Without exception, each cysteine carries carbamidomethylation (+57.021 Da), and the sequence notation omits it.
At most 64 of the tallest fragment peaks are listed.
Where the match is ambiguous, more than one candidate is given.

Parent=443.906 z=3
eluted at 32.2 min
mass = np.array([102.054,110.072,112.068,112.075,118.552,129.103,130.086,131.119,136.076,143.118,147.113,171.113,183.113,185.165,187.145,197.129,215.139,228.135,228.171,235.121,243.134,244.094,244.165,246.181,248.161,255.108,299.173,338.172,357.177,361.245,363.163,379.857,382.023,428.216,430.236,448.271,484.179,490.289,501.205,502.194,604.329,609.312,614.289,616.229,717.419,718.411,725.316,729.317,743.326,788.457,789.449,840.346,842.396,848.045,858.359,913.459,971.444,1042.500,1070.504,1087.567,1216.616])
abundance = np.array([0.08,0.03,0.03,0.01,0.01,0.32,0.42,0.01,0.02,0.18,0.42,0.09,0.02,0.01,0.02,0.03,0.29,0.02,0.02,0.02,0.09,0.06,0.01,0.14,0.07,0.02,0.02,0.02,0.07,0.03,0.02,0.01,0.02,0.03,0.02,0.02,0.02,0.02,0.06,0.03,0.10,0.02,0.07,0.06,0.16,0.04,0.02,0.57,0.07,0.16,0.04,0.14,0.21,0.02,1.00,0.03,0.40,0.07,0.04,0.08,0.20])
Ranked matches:
1. IELDRNDDIVK	very strong, 99%
Modifications: none
Elemental formula: C56H96N16O21
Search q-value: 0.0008
From protein: proton-translocating NAD(P)(+) transhydrogenase (TPE_1738, S5ZNP3)
Protein positions: 345-355
Precursor neutral mass: 1328.696 Da
Order not fixed by the main ion series: L3-D4, R5-D8
Peak assignments: 147.113 y(1)+, 246.181 y(2)+, 430.236 y(7)++, 1087.567 y(9)+, 1216.616 y(10)+, 243.134 b(2)+, 971.444 b(8)+, 129.103 y(1)-H2O+, 130.086 y(1)-NH3+, 228.171 y(2)-H2O+, 215.139 a(2)+, 501.205 int DRND, 102.054 immonium E
Probable co-eluting peptide: VALNELTK (2+, m/z 444.26): 171.113 b(2)+, 248.161 y(2)+, 361.245 y(3)+, 490.289 y(4)+, 604.329 y(5)+, 717.419 y(6)+, 788.457 y(7)+

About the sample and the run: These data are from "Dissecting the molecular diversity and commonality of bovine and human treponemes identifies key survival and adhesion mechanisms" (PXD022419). Experimental condition: organism: Treponema pedis; material: cell pellet. Digestion protease: trypsin. Instrument: Q Exactive.